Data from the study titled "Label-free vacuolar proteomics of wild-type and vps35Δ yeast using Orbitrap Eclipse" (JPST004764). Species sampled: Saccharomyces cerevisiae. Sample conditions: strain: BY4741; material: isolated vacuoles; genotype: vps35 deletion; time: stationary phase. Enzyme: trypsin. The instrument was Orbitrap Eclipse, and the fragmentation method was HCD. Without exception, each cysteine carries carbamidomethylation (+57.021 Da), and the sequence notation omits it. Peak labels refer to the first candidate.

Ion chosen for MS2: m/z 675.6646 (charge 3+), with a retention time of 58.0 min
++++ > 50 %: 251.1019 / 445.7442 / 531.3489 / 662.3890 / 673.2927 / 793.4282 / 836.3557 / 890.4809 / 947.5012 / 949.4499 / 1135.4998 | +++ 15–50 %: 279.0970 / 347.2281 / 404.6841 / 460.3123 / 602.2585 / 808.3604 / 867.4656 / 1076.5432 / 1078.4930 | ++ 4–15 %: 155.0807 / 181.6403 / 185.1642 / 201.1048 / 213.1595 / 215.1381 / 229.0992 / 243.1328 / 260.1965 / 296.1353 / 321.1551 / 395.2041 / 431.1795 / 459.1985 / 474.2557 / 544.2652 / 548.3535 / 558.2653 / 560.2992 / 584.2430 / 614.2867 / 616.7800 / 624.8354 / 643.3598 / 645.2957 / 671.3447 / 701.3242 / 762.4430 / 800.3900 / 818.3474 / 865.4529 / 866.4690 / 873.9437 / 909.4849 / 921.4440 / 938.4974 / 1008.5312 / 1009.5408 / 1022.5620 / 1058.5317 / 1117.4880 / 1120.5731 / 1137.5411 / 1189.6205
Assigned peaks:
260.1965 y2 +LK
347.2281 y3 +S
460.3123 y4 +I
531.3489 y5 +A
662.3890 y6 +M
793.4282 y7 +M
890.4809 y8 +P
445.7442 y8(2+)
947.5012 y9 +G
474.2557 y9(2+)
1076.5432 y10 +E
1189.6205 y11 +L
873.9437 y16(2+)
279.0970 b2 +DY
602.2585 b5 +VSH
673.2927 b6 +A
836.3557 b7 +Y
1135.4998 b10 +LEG
616.7800 b11(2+) +P
1058.5317 y10-H2O
584.2430 b5-H2O
818.3474 b7-H2O
1117.4880 b10-H2O
251.1019 a2
645.2957 a6
808.3604 a7
155.0807 internal-GP
201.1048 internal-PM-CO
215.1381 internal-LE-CO
229.0992 internal-PM
243.1328 internal-LE
296.1353 internal-SHA
395.2041 internal-VSHA
431.1795 internal-PMMA
459.1985 internal-SHAY
544.2652 internal-PMMAI
Top hit: DYVSHAYLEGPMMAISLK
Confidence: 0.99
Lower-ranked matches: -
PTMs: none | Molecular formula: C91H141N21O27S2 | Calculated monoisotopic mass: 2023.9747 Da | Taxon: Saccharomyces cerevisiae | Precursor neutral mass: 2023.972 Da